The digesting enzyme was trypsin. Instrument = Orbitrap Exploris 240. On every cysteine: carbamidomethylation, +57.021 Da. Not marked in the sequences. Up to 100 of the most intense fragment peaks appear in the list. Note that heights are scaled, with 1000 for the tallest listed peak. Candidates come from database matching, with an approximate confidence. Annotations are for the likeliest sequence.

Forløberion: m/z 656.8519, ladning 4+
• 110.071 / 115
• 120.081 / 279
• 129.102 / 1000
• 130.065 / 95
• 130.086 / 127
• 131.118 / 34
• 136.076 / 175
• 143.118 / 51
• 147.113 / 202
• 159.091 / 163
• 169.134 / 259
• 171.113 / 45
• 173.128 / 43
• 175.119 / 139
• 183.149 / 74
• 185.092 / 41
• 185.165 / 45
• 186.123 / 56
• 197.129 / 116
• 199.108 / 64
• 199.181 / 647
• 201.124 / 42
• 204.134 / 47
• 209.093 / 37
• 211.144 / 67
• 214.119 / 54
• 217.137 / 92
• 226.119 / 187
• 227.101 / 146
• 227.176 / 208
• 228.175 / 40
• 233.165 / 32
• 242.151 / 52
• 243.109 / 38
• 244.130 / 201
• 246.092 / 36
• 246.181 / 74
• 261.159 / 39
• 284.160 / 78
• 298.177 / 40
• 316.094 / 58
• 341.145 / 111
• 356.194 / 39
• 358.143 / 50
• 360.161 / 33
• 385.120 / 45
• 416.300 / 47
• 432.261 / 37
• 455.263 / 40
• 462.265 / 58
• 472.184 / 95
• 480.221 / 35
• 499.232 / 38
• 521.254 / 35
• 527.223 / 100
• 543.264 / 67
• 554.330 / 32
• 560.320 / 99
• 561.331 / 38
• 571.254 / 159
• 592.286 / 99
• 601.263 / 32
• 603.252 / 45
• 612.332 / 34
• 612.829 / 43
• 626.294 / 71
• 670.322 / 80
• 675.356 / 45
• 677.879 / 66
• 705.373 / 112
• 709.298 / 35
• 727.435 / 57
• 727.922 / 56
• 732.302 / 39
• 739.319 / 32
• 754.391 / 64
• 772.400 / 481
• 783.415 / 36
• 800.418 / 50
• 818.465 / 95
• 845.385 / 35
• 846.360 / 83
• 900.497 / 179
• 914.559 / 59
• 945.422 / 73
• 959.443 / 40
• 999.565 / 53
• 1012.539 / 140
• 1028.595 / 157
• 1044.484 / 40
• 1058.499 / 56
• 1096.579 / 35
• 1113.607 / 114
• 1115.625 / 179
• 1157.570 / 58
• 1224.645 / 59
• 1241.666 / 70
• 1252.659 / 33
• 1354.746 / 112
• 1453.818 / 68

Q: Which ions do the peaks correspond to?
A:
y1	147.11
y2	246.18
y3	432.26
y4	560.32
y6	772.40
y7	900.50
y8	999.57
y9	1113.61
y10	1241.67
y11	1354.75
y11(2+)	677.88
y12	1453.82
y17(2+)	1012.54
b2	227.18
y1-H2O	129.10
y1-NH3	130.09
y6-H2O	754.39
y9-NH3	1096.58
y10-NH3	1224.65
y10-H2O(2+)	612.33
y10-NH3(2+)	612.83
a2	199.18
internal PDQ	341.15
internal LQN	356.19
internal PEM	358.14
internal LMD	360.16
internal VLQN	455.26
internal PEMN	472.18
internal PDQW	527.22
internal PEMNV	571.25
internal PDQWV	626.29
internal PEMNVV	670.32
immonium W	159.09

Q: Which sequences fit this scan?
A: ILMDKPEMNVVLQNVKPDQWVK
Match probability: 99%

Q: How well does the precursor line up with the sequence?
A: The m/z calculates to 656.8539, so the error is -3.1 ppm.

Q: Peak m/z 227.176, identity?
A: m/z 227.176 is b2: the first 2 residues (IL), charge 1+.